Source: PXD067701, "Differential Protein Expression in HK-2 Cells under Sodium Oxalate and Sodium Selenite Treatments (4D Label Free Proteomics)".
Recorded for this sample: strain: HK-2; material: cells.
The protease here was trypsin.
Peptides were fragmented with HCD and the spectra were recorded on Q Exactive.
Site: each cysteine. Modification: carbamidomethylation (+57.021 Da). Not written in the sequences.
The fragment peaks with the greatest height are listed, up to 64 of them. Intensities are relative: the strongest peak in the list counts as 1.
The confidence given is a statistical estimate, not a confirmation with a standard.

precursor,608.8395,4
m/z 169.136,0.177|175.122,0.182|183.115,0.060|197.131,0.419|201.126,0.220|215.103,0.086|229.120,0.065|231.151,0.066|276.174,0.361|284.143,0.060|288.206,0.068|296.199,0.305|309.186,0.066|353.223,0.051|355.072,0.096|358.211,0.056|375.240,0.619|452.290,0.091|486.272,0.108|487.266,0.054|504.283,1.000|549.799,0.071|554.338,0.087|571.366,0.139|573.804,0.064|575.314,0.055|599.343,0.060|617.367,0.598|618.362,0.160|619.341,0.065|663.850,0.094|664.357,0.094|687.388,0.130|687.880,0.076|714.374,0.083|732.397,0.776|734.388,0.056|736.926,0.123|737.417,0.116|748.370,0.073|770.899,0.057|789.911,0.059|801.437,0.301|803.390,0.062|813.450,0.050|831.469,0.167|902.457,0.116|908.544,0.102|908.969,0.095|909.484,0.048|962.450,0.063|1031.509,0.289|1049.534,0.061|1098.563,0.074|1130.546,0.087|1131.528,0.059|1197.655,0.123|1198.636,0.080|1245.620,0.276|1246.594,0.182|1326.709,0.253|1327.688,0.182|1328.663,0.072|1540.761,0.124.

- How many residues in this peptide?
  It contains 21 residues.

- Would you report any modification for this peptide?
  None to report.

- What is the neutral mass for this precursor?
  Multiplying (m/z − 1.00728) by 4 gives a neutral mass of 2431.329 Da.

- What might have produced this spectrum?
  FKPVVPWPHVEGVEVDLESIR (very strong)

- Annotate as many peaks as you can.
  175.122 y1 +R; 288.206 y2 +I; 375.240 y3 +S; 504.283 y4 +E; 617.367 y5 +L; 309.186 y5^2+; 732.397 y6 +D; 831.469 y7 +V; 789.911 y14^2+; 276.174 b2 +FK; 571.366 b5 +PVV; 687.388 b12^2+; 801.437 b14^2+ +VE; 358.211 y3-17; 486.272 y4-18; 813.450 y7-18; 549.799 y10-18^2+; 1326.709 y12-18; 1327.688 y12-17; 663.850 y12-18^2+; 664.357 y12-17^2+; 554.338 b5-17; 169.136 internal-PV-28; 183.115 internal-SI-18; 197.131 internal-PV; 201.126 internal-SI; 215.103 internal-VD; 229.120 internal-VE; 284.143 internal-PW; 296.199 internal-PVV

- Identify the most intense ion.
  Ion y4 is the peak at m/z 504.283: the last 4 residues (ESIR), charge 1+.